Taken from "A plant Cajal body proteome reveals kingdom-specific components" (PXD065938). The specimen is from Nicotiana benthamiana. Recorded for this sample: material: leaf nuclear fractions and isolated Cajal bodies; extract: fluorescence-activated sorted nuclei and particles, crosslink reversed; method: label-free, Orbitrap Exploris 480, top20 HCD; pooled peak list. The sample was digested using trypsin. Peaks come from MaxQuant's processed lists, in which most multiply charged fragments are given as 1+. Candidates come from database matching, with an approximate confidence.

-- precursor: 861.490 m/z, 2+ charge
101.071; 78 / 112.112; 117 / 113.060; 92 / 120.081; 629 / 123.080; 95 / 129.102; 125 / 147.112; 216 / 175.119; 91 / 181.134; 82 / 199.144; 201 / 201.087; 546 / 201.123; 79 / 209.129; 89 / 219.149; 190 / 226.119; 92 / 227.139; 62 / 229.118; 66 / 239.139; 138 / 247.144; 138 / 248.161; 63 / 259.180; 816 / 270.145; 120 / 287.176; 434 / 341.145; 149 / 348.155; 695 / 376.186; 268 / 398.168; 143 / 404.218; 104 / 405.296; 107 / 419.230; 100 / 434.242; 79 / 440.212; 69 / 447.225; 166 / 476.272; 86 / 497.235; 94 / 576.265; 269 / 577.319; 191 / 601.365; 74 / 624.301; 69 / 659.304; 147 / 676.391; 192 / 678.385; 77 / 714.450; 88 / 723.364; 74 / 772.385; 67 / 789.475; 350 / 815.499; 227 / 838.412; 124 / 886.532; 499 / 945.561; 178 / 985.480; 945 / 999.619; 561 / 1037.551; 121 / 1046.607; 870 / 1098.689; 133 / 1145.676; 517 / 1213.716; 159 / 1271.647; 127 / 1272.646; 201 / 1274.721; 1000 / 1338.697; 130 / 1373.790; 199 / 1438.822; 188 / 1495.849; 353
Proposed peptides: {"(+42.01)-AIGPQDVLATLLNNLK": "moderate"}
Precursor neutral mass: 1720.965 Da
Ion assignments: 147.112 [y1]; 601.365 [y5]; 714.450 [y6]; 815.499 [y7]; 886.532 [y8]; 999.619 [y9]; 1098.689 [y10]; 1213.716 [y11]; 1438.822 [y13]; 1495.849 [y14]; 227.139 [b2]; 624.301 [b6]; 723.364 [b7]; 129.102 [y1-H2O]; 209.129 [b2-H2O]; 199.144 [a2]; 341.145 [PQD internal]; 398.168 [GPQD internal]; 440.212 [PQDV internal]; 101.071 [Imm-Q]